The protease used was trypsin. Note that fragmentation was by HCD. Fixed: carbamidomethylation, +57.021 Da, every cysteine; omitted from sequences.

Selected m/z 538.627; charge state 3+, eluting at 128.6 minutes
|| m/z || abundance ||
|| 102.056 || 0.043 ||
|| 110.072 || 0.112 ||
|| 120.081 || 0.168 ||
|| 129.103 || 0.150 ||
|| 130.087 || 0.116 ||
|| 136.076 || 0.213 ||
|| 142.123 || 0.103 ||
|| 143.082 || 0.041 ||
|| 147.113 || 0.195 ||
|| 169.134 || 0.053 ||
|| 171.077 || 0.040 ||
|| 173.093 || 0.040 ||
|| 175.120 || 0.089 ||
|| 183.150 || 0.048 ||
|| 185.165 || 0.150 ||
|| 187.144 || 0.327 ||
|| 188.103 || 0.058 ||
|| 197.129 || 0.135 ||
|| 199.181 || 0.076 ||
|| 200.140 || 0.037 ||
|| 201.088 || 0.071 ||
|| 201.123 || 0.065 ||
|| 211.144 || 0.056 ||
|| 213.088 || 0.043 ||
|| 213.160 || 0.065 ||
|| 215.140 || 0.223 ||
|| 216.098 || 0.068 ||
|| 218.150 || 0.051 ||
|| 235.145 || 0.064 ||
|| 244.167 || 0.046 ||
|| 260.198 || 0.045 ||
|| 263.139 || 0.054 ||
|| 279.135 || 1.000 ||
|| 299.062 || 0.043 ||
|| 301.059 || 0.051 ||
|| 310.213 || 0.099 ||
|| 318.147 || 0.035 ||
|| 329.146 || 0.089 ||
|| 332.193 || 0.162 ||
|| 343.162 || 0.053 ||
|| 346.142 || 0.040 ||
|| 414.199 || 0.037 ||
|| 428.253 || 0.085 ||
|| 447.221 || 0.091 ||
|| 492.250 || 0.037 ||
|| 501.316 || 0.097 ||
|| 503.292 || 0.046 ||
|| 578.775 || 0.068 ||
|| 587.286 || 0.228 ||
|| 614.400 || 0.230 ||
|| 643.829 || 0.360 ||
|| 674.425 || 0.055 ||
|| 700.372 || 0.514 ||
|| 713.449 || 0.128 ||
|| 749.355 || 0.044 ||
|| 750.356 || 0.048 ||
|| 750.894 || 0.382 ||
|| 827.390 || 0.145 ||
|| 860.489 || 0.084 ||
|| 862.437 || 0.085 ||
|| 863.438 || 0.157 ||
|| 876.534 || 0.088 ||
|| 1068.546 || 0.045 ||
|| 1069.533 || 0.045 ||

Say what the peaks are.
147.113 is y1+ +K, 218.150 is y2+ +A, 332.193 is y4+ +GG, 447.221 is y5+ +D, 827.390 is y9+, 414.199 is y9++, 492.250 is y10++ +R, 587.286 is y11++ +W(+3.99), 643.829 is y12++ +L, 700.372 is y13++ +L, 750.894 is y14++ +T, 215.140 is b2+ +IT, 129.103 is y1-H2O+, 130.087 is y1-NH3+, 200.140 is y2-H2O+, 201.123 is y2-NH3+, 578.775 is y11-NH3++, 197.129 is b2-H2O+, 310.213 is b3-H2O+, 187.144 is a2+

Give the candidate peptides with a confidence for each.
{"ITLLW(+3.99)RPPADDGGAK": "good"}

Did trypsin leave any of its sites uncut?
Zero missed sites.

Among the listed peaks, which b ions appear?
b2.

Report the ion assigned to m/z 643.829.
You are looking at y12++ at m/z 643.829, which corresponds to the last 12 residues (LWRPPADDGGAK), charge 2+.